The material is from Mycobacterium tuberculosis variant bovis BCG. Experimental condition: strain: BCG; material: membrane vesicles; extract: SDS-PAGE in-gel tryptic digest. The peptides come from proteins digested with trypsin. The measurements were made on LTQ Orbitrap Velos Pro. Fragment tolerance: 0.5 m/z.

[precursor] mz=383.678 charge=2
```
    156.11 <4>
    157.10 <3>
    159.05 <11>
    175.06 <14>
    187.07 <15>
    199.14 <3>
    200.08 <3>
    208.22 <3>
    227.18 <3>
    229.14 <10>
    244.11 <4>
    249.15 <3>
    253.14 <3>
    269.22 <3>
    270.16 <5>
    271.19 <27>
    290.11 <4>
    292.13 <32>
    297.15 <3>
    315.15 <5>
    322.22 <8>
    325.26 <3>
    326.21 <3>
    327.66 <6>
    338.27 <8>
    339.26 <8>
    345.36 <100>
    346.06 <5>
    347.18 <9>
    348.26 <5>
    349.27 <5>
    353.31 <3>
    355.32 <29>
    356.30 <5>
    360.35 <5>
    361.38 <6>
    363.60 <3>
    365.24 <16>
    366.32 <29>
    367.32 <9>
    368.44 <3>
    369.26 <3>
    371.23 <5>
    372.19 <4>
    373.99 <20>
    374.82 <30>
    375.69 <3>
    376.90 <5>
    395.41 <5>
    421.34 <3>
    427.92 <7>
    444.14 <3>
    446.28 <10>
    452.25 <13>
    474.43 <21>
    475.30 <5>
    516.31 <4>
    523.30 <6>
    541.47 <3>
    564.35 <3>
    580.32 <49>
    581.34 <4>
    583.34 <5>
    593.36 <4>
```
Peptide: DAGANYR (very strong, 99%)
PTMs: none; Chemical formula: C31H47N11O12; Monoisotopic mass: 765.3406 Da; Cleavages seen: 5 of 6; Organism: Mycobacterium tuberculosis; Residues whose order the peaks leave open: D1-A2
Peaks accounted for:
a(2) 159.05
y(1) 175.06
b(2) 187.07
b(3) 244.11
b(4)-H2O 297.15
b(4) 315.15
y(2) 338.27
parent-H2O++ 374.82
y(3) 452.25
y(4) 523.30
y(5) 580.32
y(5) 13C 581.34